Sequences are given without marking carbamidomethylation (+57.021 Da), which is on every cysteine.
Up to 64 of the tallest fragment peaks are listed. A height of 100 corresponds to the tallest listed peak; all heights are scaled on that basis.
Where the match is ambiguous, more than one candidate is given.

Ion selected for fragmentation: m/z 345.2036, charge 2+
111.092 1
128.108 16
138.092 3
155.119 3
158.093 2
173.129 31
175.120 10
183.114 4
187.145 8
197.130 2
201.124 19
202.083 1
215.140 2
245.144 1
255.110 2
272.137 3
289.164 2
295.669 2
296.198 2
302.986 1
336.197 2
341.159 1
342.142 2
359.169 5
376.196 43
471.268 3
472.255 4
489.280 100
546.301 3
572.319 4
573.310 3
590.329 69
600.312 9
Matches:
1. VTISNR: 50%
2. VTLSNR: 50%
Observed mass: 688.393 Da
What each peak is (top candidate):
489.280 y4
590.329 y5
376.196 y3
173.129 a2
201.124 b2
175.120 y1
187.145 internal-TI-CO
359.169 y3-NH3
572.319 y5-H2O
183.114 b2-H2O
472.255 y4-NH3
272.137 y2-NH3
471.268 y4-H2O
289.164 y2
158.093 y1-NH3
215.140 internal-TI
197.130 internal-TI-H2O
336.197 precursor-H2O 2+
296.198 b3-H2O
295.669 y5 2+
245.144 y4 2+
202.083 internal-SN

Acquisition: This sample is of Homo sapiens origin. Proteolysis was carried out with trypsin. Spectra were acquired by HCD fragmentation.